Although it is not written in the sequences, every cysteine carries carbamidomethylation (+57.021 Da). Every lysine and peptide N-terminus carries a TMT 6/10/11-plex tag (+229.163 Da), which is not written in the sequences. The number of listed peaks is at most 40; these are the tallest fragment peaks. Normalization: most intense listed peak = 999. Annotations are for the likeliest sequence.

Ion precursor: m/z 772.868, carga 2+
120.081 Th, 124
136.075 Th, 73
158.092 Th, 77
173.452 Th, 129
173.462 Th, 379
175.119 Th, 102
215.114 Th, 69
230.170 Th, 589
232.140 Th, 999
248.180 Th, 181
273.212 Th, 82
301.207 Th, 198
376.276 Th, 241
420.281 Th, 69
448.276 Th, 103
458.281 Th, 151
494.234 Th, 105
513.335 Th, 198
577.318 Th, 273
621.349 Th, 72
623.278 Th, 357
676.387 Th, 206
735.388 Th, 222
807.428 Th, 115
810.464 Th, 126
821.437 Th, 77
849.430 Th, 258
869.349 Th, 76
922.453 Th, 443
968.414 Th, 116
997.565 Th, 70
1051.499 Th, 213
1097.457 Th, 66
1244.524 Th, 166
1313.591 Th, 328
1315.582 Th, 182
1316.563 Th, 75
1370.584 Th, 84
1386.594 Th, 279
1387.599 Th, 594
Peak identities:
* 175.119 = y1+
* 232.140 = y2+
* 494.234 = y4+
* 623.278 = y5+
* 869.349 = y7+
* 968.414 = y8+
* 1097.457 = y9+
* 1244.524 = y10+
* 301.207 = b1+
* 448.276 = b2+
* 577.318 = b3+
* 676.387 = b4+
* 807.428 = b5+
* 922.453 = b6+
* 1051.499 = b7+
* 1313.591 = b9+
* 158.092 = y1-NH3+
* 215.114 = y2-NH3+
* 273.212 = a1+
* 420.281 = a2+
* 120.081 = F immonium
* 230.170 = cleaved tag
Peptide call: AFEVMDEFDGR
Match probability: 0.99
Competing matches: none
Molecular formula: C65[13C]4H102N15[15N]O22S | Explained intensity: 59% | Backbone bonds with an ion: 9 of 10 | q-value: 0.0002 | Protein match: Tight junction protein 2 (TJP2, Q9UDY2) | Residues: 139-149 | Neutral mass: 1543.721 Da | Stretches of unproven order: F8-D9

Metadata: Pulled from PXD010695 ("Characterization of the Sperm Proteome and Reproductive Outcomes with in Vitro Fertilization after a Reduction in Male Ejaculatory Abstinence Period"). Material from Homo sapiens was analysed. The sample: material: sperm from semen; clinical group: normal. The digesting enzyme was trypsin. Peptides were fragmented with HCD and the spectra were recorded on Orbitrap Fusion.